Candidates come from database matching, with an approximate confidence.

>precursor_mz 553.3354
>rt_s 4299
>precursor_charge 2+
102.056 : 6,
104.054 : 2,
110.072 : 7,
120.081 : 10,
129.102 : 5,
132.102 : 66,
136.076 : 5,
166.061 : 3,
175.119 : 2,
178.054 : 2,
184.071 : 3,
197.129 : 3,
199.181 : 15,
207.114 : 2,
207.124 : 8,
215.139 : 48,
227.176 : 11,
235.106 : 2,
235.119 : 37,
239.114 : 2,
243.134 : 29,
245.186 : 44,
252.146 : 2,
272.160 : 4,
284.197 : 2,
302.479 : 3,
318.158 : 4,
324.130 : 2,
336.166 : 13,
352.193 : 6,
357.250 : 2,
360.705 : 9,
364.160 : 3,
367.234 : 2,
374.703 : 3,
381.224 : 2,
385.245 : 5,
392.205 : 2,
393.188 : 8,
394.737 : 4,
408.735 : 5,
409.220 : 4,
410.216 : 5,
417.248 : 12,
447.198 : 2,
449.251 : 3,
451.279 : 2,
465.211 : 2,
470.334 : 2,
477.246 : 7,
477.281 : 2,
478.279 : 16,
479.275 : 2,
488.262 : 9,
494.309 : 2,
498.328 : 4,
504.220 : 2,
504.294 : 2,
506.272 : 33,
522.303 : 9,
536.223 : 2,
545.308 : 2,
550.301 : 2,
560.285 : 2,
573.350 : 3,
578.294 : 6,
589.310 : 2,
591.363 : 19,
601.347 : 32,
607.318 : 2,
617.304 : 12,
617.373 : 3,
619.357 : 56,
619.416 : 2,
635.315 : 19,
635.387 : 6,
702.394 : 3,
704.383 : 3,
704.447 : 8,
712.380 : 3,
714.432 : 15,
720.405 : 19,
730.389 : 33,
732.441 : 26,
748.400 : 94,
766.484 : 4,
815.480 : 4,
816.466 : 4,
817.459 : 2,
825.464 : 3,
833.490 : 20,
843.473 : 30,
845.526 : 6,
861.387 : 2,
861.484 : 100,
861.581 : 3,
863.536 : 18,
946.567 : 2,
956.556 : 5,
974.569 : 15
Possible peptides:
1. IEPHTGLLLL (very high, 99%)
Modifications: none
Elemental formula: C52H88N12O14
Intensity explained: 72%
Bonds covered: 8 of 9
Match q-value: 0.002
Source protein: Desmoplakin (DSP, P15924)
Taxon: Homo sapiens
Assigned peaks: b_8 861.48, b_7 748.40, y_1 132.10, int PHTGLL 619.36, a_2 215.14, y_2 245.19, int PH 235.12, b_7-H2O 730.39, int PHTGL 506.27, b_8-H2O 843.47, b_2 243.13, a_8 833.49, a_7 720.41, b_6 635.32, y_8 863.54, b_9 974.57, int PHT 336.17, b_6-H2O 617.30, y_2-H2O 227.18, int PH-CO 207.12, int PHTG 393.19, imm H 110.07, b_4 477.25, b_5 578.29, imm E 102.06, y_8-H2O 845.53, int TGLL 385.25, b_9-H2O 956.56, int TGL 272.16, b_6++ 318.16, y_7 766.48, int HTGL 409.22, b_7++ 374.70, a_4 449.25, int EPH 364.16, int HT 239.11, a_9 946.57, int GLL 284.20, a_5 550.30, b_5-H2O 560.29, int EPHT 465.21, a_6 607.32

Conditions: Origin (species): Homo sapiens. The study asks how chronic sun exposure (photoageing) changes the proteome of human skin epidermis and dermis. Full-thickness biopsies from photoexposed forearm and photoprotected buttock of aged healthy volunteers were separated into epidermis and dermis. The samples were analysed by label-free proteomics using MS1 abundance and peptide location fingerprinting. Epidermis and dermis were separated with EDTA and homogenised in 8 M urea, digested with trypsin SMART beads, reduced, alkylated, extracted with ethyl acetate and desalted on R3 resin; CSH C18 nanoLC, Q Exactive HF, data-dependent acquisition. Sample conditions: material: skin epidermis. Protein digestion was performed with trypsin. The peptide ions were fragmented by HCD.